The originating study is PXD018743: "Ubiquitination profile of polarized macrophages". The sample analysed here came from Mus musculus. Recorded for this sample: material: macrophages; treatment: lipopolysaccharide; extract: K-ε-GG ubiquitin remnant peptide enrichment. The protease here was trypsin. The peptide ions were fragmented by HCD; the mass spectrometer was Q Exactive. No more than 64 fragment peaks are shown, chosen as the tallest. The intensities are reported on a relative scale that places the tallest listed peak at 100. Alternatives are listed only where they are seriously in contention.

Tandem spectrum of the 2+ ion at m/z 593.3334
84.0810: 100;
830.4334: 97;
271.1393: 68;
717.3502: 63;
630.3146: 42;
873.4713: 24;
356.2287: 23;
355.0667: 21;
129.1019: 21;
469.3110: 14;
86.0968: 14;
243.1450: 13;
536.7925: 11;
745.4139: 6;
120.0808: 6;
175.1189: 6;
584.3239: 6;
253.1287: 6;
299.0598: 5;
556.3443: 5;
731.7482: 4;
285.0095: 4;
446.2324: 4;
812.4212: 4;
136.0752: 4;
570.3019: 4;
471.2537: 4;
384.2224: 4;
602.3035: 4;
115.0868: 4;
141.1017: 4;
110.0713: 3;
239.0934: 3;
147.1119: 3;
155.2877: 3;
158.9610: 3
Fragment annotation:
| m/z | ion |
|---|---|
| 86.10 | imm. L/I |
| 175.12 | y1 |
| 356.23 | b2 |
| 446.23 | y4 |
| 469.31 | b3 |
| 536.79 | y9(2+) |
| 556.34 | b4 |
| 584.32 | parent-H2O(2+) |
| 630.31 | y6 |
| 717.35 | y7 |
| 812.42 | y8-H2O |
| 830.43 | y8 |
Likeliest peptide: LK(+114.04)LSPSPSSR [very strong]
Monoisotopic mass: 1184.6513 Da
Intensity explained: 47%
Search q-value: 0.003
Precursor neutral mass: 1184.652 Da
Order taken from the database: P5-S6, P7-S9